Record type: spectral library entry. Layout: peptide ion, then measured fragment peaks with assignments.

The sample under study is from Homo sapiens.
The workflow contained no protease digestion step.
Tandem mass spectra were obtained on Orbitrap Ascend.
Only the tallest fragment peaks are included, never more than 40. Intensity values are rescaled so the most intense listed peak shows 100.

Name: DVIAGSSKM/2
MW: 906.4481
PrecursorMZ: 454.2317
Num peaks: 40
120.081 7
129.102 25
136.076 12
141.102 4
157.133 6 int IA-CO
183.149 8
184.074 13
185.129 4 int IA
187.108 100 a2
198.124 4 int SK-H2O
204.135 4
211.144 4
215.103 26 b2
216.134 14 int SK
249.160 10
258.146 6
278.153 12 y2
284.197 12 int VIA
315.130 5
325.685 14
328.188 12 b3
330.200 5
342.178 4
355.197 6
365.186 4 y3
431.226 4
440.226 8
452.218 6 y4
491.230 5 y5-H2O
509.239 38 y5
553.310 37
562.266 5 y6-H2O
578.267 5
580.277 64 y6
631.342 12
650.364 4
659.370 4
693.360 50 y7
794.404 8
888.379 8
How sure: 99%

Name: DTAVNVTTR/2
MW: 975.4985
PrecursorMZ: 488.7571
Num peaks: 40
132.102 5
136.076 5
143.118 9
144.066 8
173.128 8 int VT-CO
175.119 8 y1
189.087 18 a2
189.123 5
199.072 32 b2-H2O
201.124 7 int VT
217.082 7 b2
225.098 17
242.113 6
270.109 39 b3-H2O
275.125 10
312.131 10
377.215 16 y3
388.174 7
400.984 5
401.185 6
423.697 5
445.232 6
476.284 15 y4
559.273 5
573.299 5 y5-NH3
590.326 100 y5
660.318 5
661.305 8
663.306 20
666.394 28
689.395 64 y6
753.428 18
760.432 75 y7
775.346 13
776.392 17
789.368 8
846.383 8
932.334 14
959.508 8
976.537 99
How sure: 99%

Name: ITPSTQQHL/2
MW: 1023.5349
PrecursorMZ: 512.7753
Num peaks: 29
110.071 1 imm. H
142.123 4
157.097 1 int PS-CO
185.092 1 int PS
187.108 2
187.144 10 a2
215.139 6 b2
269.161 2 y2
414.197 1 int PSTQ
542.256 3 int PSTQQ
626.326 4 y5
639.327 1
651.324 4
679.315 9 int PSTQQH
695.348 1 y6-H2O
697.328 4
705.339 1
713.358 9 y6
723.339 2
774.390 5
792.400 6 y7-H2O
806.386 1
810.411 100 y7
825.528 2
835.451 2
837.499 2
911.460 6 y8
1006.540 2
1115.533 1
How sure: 99%